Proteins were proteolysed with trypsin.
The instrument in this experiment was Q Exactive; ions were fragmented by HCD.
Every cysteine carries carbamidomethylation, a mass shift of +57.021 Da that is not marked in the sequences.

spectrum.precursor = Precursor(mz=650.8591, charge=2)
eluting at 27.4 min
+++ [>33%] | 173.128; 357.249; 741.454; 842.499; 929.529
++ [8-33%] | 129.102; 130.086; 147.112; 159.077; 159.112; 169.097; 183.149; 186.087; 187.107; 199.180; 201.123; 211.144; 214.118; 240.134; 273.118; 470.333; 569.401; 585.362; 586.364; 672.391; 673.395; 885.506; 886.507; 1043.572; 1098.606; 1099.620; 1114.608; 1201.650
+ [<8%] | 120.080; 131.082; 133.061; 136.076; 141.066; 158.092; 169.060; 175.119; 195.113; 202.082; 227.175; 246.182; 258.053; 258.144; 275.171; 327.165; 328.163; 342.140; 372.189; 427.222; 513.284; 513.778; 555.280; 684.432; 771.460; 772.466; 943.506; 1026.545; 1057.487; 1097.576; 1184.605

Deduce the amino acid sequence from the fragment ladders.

Since the precursor at m/z 650.8591 has charge 2+, its neutral mass is 1299.704 Da.

From a start of water plus a proton (19.018), the y ions read from the C-terminal end:
y1 147.112: +128.094 = K
y3 357.249: +210.137 = a gap that could be L/I + P
y4 470.333: +113.084 = L/I
y5 569.401: +99.068 = V
y6 684.432: +115.031 = D
y7 741.454: +57.022 = G
y8 842.499: +101.045 = T
y9 929.529: +87.030 = S
y10 1043.572: +114.043 = N
y11 1114.608: +71.036 = A
y12 1201.650: +87.042 = S
Step from the last y ion to MH+: 99.06 = V

b ladder (N-terminus first), start = proton (1.007):
b2 187.107: +186.100 = a gap that could be S + V
b3 258.144: +71.037 = A
b4 372.189: +114.045 = N

Sequence with mass gaps: VSANSTGDVL{210.137}K. Any L could be I.

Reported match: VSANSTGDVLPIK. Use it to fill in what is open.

- PI: calculated 210.137, observed 210.137
Its calculated mass is 1299.703 Da, and the precursor gives 1299.704.

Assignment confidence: very high
Peaks accounted for: 129.102 is y1-H2O, 130.086 is y1-NH3, 131.082 is internal-SA-CO, 141.066 is internal-SA-H2O, 147.112 is y1, 158.092 is internal-AN-CO, 159.077 is internal-SA, 159.112 is a2, 169.097 is b2-H2O, 183.149 is internal-LP-CO, 186.087 is internal-AN, 187.107 is b2, 202.082 is internal-NS, 211.144 is internal-LP, 240.134 is b3-H2O, 258.144 is b3, 273.118 is internal-SAN, 357.249 is y3, 372.189 is b4, 470.333 is y4, 513.284 is y10-H2O²⁺, 513.778 is y10-NH3²⁺, 569.401 is y5, 684.432 is y6, 741.454 is y7, 842.499 is y8, 929.529 is y9, 1026.545 is y10-NH3, 1043.572 is y10, 1097.576 is y11-NH3, 1114.608 is y11, 1184.605 is y12-NH3, 1201.650 is y12